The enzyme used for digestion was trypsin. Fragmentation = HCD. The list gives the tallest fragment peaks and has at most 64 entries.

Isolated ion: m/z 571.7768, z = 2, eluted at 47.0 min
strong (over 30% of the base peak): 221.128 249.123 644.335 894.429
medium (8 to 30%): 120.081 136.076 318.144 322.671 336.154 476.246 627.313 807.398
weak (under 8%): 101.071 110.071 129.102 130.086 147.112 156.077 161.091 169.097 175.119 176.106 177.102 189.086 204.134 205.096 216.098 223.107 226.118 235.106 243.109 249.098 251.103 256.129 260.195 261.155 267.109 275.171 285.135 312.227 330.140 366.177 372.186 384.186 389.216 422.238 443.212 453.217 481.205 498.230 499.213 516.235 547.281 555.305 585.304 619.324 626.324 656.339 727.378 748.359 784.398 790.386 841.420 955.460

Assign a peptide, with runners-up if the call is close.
{"TFSYPASQNK": "99%"}

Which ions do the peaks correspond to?
221.128,a2
644.335,y6
894.429,y8
249.123,b2
318.144,b3-H2O
476.246,y4
336.154,b3
120.081,imm F
136.076,imm Y
322.671,y6++
807.398,y7
627.313,y6-NH3
261.155,y2
129.102,y1-H2O
223.107,internal-SY-CO
384.186,internal-PASQ
547.281,y5
101.071,imm Q
147.112,y1
481.205,b4-H2O
626.324,y6-H2O
499.213,b4
498.230,internal-PASQN
169.097,internal-PA
389.216,y3
372.186,y3-NH3
330.140,internal-SQN
235.106,internal-FS
243.109,internal-QN
216.098,internal-SQ
251.103,internal-SY
130.086,y1-NH3
256.129,internal-PAS

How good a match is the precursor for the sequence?
m/z calculated: 571.7775. Resulting error: -1.2 ppm.

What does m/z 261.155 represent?
The signal at m/z 261.155 is annotated y2: the last 2 residues (NK), charge 1+.

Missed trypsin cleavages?
It has none.